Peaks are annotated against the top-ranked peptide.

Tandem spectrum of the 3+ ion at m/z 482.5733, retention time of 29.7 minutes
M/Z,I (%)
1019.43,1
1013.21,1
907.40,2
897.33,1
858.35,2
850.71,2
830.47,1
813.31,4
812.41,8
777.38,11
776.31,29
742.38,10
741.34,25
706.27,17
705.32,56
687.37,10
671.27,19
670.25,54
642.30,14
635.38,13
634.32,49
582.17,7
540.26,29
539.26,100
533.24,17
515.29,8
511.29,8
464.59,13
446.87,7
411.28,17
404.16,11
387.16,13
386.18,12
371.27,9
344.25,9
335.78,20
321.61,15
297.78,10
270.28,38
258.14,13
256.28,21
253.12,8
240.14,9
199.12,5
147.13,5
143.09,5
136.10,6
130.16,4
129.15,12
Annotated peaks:
129.15  y1-H2O
147.13  y1
258.14  y2-H2O
270.28  b4^2+
335.78  b5^2+
344.25  y6-H2O^2+
371.27  b6^2+
386.18  y3-H2O
387.16  y3-NH3
404.16  y3
411.28  b3
511.29  a4
515.29  y4-H2O
533.24  y4
539.26  b4
540.26  b4 iso1
634.32  y5
635.38  y5 iso1
642.30  a5
670.25  b5
671.27  b5 iso1
705.32  y6
706.27  y6 iso1
741.34  b6
742.38  b6 iso1
776.31  y7
777.38  y7 iso1
812.41  b7
813.31  b7 iso1
907.40  y8
Match: [+26.0157]-IRDQMAATEQEK
Estimated confidence: 85%
Monoisotopic mass: 1444.6980 Da
Matched intensity: 83%
Bond coverage: 8 of 11
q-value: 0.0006
Order not shown by the fragments: I1-D3, Q10-E11

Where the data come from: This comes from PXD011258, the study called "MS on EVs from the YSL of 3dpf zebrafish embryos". Organism: Danio rerio. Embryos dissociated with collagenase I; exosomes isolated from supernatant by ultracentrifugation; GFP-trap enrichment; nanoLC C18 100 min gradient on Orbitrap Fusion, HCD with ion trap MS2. Experimental condition: material: extracellular vesicles. The protease here was trypsin. Mass spectrometer: LTQ Orbitrap. Fragmentation method: HCD. Low-resolution MS/MS; allow 0.5 m/z on fragment masses.